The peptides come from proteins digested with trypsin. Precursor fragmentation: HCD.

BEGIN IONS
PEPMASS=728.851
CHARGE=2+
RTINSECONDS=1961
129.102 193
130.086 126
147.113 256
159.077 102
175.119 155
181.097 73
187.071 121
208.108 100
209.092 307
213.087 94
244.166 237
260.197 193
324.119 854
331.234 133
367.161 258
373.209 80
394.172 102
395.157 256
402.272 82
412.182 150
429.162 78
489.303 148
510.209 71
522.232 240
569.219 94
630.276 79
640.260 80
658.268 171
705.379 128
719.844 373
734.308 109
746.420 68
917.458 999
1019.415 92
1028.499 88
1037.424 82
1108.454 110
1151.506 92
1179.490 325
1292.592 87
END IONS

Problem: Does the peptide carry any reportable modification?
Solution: Negative.

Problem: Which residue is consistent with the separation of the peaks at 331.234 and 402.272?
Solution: Here the gap is 71.038, a match for alanine (A) with its residue mass of 71.037.

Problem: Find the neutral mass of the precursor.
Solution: A neutral mass of 1455.687 Da follows from (m/z − 1.00728) × 2.

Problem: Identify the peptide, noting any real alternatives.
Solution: QPDAQPDSESAALK
Match probability: 0.99

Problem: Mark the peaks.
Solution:
917.458	y9
324.119	b3-NH3
719.844	p-H2O^2
1179.490	b12-H2O
209.092	b2-NH3
395.157	b4-NH3
147.113	y1
522.232	b5-H2O
260.197	y2
129.102	y1-H2O
412.182	b4
489.303	y5
331.234	y3
705.379	y7
130.086	y1-NH3
187.071	int. DA
1108.454	b11-H2O
734.308	b7-H2O
159.077	int. SA
394.172	b4-H2O
208.108	b2-H2O
213.087	int. PD
402.272	y4
1037.424	b10-H2O
429.162	int. PDSE